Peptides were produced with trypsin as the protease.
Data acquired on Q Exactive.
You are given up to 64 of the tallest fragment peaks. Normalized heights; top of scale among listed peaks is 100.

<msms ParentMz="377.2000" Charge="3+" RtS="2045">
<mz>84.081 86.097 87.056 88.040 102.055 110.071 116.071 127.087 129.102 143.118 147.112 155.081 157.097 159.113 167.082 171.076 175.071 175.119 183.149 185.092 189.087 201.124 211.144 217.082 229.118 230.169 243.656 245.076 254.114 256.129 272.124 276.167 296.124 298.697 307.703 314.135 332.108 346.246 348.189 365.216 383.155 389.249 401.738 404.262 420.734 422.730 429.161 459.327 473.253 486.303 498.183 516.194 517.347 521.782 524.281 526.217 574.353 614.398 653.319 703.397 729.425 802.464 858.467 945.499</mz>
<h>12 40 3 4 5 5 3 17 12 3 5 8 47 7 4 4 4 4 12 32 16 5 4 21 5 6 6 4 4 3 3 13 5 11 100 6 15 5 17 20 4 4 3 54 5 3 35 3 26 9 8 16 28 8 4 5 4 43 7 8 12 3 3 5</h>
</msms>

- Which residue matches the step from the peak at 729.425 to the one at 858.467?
  Delta = 129.042; match: glutamate (E) (residue mass 129.043).

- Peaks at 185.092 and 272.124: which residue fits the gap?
  Spacing 87.032 -> serine (S), residue mass 87.032.

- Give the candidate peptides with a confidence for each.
  SPSEDPLTRK
P(correct): 99%

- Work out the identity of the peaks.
  y5++: 307.703
y3+: 404.262
a2+: 157.097
y5+: 614.398
imm. L/I: 86.097
int. PSED: 429.161
b2+: 185.092
y4+: 517.347
y8++: 473.253
int. SE: 217.082
y6++: 365.216
y9+++: 348.189
int. SE-CO: 189.087
b5+: 516.194
int. SED: 332.108
y6+: 729.425
y1-H2O+: 129.102
int. PL-CO: 183.149
imm. K-NH3: 84.081
y5-H2O++: 298.697
y9++: 521.782
b5-H2O+: 498.183
int. PSE: 314.135
imm. E: 102.055
int. PSEDP: 526.217
int. PSE-H2O: 296.124
y1+: 147.112
y7-H2O++: 420.734
y8+: 945.499
int. ED: 245.076
int. PL: 211.144
b2-H2O+: 167.082
b4-H2O+: 383.155
b3-H2O+: 254.114
imm. D: 88.040
b3+: 272.124
y7+: 858.467